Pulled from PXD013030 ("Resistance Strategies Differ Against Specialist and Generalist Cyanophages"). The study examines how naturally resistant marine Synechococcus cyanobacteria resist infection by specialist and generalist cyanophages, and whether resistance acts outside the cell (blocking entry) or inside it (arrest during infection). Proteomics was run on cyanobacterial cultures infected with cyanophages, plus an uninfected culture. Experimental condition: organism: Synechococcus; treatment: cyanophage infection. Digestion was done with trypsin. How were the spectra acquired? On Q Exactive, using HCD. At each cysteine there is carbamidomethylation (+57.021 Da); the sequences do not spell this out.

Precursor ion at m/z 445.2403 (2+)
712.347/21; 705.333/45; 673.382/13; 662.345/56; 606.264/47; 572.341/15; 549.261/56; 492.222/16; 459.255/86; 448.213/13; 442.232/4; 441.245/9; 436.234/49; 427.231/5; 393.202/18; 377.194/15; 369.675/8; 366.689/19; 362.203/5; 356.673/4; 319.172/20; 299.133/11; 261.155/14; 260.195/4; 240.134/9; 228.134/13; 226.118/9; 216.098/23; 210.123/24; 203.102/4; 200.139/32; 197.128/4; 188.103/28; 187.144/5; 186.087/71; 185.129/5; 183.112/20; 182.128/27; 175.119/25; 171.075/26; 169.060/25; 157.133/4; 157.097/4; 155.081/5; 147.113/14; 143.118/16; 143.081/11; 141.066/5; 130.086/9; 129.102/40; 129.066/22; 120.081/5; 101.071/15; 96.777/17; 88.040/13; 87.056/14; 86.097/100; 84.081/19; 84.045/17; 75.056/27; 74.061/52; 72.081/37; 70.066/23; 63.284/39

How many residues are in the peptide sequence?
Number of residues: 8.

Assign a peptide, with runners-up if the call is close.
  QVITESGR (prob. 99%)

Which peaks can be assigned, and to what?
72.081 (Imm-V), 74.061 (Imm-T), 84.045 (Imm-E-H2O), 86.097 (Imm-L/I), 101.071 (a1), 175.119 (y1), 200.139 (a2), 210.123 (b2-H2O), 216.098 (y4-NH3++), 228.134 (b2), 319.172 (y3), 436.234 (prec-H2O++), 448.213 (y4), 549.261 (y5), 662.345 (y6)

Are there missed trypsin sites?
Zero.